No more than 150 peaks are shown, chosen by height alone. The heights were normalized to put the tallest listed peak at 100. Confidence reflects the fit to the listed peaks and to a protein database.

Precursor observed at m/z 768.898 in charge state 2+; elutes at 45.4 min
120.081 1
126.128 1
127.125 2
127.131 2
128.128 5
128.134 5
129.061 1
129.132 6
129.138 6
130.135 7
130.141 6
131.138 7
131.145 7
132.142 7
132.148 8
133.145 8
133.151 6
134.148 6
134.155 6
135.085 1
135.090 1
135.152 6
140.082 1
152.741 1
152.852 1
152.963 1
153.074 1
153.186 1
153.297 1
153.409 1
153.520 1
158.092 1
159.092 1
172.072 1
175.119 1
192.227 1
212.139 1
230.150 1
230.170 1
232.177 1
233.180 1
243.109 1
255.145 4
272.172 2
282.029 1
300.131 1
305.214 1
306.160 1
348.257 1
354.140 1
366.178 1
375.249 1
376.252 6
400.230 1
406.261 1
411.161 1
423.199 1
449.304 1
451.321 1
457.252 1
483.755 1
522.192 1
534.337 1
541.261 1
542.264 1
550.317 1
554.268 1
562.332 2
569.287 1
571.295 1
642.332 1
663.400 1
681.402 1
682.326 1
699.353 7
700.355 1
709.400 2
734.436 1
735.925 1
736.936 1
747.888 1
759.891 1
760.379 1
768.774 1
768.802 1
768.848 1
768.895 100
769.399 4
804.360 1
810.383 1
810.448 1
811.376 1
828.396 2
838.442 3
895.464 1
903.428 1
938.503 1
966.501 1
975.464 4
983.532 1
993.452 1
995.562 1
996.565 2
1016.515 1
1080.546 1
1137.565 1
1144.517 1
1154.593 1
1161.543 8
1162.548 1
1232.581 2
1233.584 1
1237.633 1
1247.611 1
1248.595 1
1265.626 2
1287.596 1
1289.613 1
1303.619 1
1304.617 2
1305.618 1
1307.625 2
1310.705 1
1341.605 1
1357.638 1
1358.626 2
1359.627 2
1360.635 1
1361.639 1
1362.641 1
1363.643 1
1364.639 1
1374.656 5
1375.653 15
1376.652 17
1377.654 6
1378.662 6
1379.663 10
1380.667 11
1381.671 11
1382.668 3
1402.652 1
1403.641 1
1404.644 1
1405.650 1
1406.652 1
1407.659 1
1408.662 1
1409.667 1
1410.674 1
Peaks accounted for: 175.119 is y(1) +R, 272.172 is y(2) +P, 400.230 is y(3) +Q, 457.252 is y(4) +G, 571.295 is y(5) +N, 642.332 is y(6) +A, 699.353 is y(7) +G, 828.396 is y(8) +E, 975.464 is y(9) +F, 1161.543 is y(10) +W, 376.252 is b(1) +[TMTpro]-A, 562.332 is b(2) +W, 709.400 is b(3) +F, 838.442 is b(4) +E, 895.464 is b(5) +G, 966.501 is b(6) +A, 1080.546 is b(7) +N, 1137.565 is b(8) +G, 1265.626 is b(9) +Q, 158.092 is y(1)-NH3, 255.145 is y(2)-NH3, 554.268 is y(5)-NH3, 682.326 is y(7)-NH3, 810.383 is y(8)-H2O, 811.376 is y(8)-NH3, 1144.517 is y(10)-NH3, 1247.611 is b(9)-H2O, 1248.595 is b(9)-NH3, 348.257 is a(1), 534.337 is a(2), 681.402 is a(3), 810.448 is a(4), 938.503 is a(6), 1237.633 is a(9), 759.891 is prec-H2O++, 760.379 is prec-NH3++, 768.895 is prec++, 243.109 is internal-GAN, 300.131 is internal-NGQ, 120.081 is imm(F), 159.092 is imm(W), 305.214 is cleaved tag, 126.128 is tag reporter, 127.125 is tag reporter, 127.131 is tag reporter, 128.128 is tag reporter, 128.134 is tag reporter, 129.132 is tag reporter, 129.138 is tag reporter, 130.135 is tag reporter, 130.141 is tag reporter, 131.138 is tag reporter, 131.145 is tag reporter, 132.142 is tag reporter, 132.148 is tag reporter, 133.145 is tag reporter, 133.151 is tag reporter, 134.148 is tag reporter, 134.155 is tag reporter, 135.152 is tag reporter, 700.355 is y(7) isotope, 769.399 is prec++ isotope, 1162.548 is y(10) isotope
What it could be: {"[TMTpro]-AWFEGANGQPR": "almost certain, 99%"}
PTMs: a TMTpro tag on the N-terminus | Formula: C63[13C]7H102N18[15N]2O19 | Calculated mass: 1535.7806 Da | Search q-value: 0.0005 | Protein: Coronin-7 (Coro7, Q9D2V7) | Taxon: Mus musculus | Observed mass: 1535.781 Da | Stretches of unproven order: none

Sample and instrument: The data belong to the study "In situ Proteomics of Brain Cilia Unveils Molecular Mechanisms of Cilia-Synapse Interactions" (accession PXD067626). Organism: Mus musculus. The sample: extract: streptavidin-enriched biotinylated proteins; fraction: fraction 8. enzyme=trypsin. MS/MS fragmentation: HCD.